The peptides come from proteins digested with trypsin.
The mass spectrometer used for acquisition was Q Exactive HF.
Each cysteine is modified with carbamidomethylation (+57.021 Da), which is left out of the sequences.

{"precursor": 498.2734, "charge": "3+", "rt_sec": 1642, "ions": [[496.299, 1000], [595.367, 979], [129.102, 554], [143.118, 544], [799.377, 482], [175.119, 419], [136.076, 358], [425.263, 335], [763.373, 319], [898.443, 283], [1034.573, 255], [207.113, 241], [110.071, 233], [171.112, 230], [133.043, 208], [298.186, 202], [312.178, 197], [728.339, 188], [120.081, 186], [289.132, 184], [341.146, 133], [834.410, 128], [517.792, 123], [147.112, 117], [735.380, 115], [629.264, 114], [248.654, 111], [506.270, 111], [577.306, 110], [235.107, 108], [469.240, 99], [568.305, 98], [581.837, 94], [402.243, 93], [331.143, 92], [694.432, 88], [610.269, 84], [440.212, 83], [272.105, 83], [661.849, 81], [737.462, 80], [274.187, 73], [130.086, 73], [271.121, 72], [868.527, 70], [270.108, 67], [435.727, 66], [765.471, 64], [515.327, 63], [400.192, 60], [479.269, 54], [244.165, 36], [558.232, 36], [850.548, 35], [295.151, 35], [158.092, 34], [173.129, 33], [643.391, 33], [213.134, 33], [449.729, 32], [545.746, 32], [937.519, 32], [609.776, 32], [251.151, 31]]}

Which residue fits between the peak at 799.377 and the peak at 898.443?
Measured gap 99.066 versus residue mass 99.068: a match to valine (V).

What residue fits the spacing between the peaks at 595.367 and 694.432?
Difference 99.065, in line with valine (V) (residue mass 99.068).

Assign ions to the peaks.
175.12: y1, 312.18: y2, 425.26: y3, 213.13: y3++, 496.30: y4, 248.65: y4++, 595.37: y5, 298.19: y5++, 694.43: y6, 765.47: y7, 937.52: y9, 1034.57: y10, 517.79: y10++, 581.84: y11++, 661.85: y12++, 171.11: b2, 331.14: b3, 728.34: b7, 799.38: b8, 400.19: b8++, 898.44: b9, 449.73: b9++, 158.09: y1-NH3, 295.15: y2-NH3, 479.27: y4-NH3, 143.12: a2, 251.15: internal-LH, 270.11: internal-PGD, 289.13: internal-CK, 341.15: internal-PGDA, 440.21: internal-PGDAV, 110.07: Imm-H, 133.04: Imm-C(cam)

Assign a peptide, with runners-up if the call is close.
{"GLCKPGDAVVALHR": "99%"}
Likely interfering peptide: YAGEAFRSP, charge 2, m/z 499.24; its peaks: 235.11: b2, 506.27: y4, 577.31: y5, 763.37: y7, 834.41: y8